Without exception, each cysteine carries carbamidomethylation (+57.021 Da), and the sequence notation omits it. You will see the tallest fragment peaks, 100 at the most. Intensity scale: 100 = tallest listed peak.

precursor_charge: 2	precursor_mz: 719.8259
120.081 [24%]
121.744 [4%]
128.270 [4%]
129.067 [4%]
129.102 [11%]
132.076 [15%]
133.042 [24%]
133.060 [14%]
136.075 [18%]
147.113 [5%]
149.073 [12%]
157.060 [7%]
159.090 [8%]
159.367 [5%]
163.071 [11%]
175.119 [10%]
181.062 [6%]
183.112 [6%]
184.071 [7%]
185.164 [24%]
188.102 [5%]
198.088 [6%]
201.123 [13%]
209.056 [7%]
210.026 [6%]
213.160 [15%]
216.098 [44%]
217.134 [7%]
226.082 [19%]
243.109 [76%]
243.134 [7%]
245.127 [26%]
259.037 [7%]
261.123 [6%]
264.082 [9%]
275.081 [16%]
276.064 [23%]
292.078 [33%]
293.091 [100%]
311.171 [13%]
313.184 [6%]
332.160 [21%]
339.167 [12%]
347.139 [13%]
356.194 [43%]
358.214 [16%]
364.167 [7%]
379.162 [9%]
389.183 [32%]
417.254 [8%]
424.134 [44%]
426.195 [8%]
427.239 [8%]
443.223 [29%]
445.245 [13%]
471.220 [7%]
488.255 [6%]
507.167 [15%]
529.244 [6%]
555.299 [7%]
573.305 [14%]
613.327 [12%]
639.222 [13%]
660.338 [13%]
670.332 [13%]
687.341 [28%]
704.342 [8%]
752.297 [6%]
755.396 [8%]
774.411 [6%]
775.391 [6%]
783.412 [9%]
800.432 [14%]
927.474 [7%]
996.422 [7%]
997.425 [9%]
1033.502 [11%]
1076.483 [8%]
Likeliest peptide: NQISPFISQMCN
Chance of being right: 0.99
Other candidates: none in contention
PTMs: only the fixed ones
Formula: C60H95N17O20S2
Intensity explained: 67%
Cleavages seen: 8 of 11
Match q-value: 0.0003
Protein: ATPase GET3 (GET3, O43681)
Protein positions: 195-206
Organism: Homo sapiens
Specificity: one end was not made by the enzyme
Order taken from the database: N1-Q2, P5-F6, S8-Q9
Fragment assignments:
133.060	y1 +N
293.091	y2 +C
424.134	y3 +M
639.222	y5 +SQ
752.297	y6 +I
996.422	y8 +PF
243.109	b2 +NQ
356.194	b3 +I
443.223	b4 +S
687.341	b6 +PF
800.432	b7 +I
275.081	y2-H2O
276.064	y2-NH3
226.082	b2-NH3
339.167	b3-NH3
426.195	b4-NH3
670.332	b6-NH3
783.412	b7-NH3
183.112	internal-IS-H2O
188.102	internal-SQ-CO
198.088	internal-SQ-H2O
201.123	internal-IS
216.098	internal-SQ
217.134	internal-PF-CO
245.127	internal-PF
264.082	internal-MC-CO
292.078	internal-MC
332.160	internal-SPF
347.139	internal-SQM
358.214	internal-PFI
445.245	internal-ISPF
507.167	internal-SQMC
573.305	internal-PFISQ
704.342	internal-PFISQM
120.081	imm F
133.042	imm C(cam)
997.425	y8+i

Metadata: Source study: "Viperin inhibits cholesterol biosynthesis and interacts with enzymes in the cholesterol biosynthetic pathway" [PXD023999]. Material from Homo sapiens was analysed. Sample conditions: strain: HEK293T; material: cells; genotype: 3x-FLAG-viperin overexpression; treatment: anti-FLAG pull-down; extract: anti-FLAG immunoprecipitation. The peptides come from proteins digested with trypsin. Instrument: Orbitrap Fusion, HCD.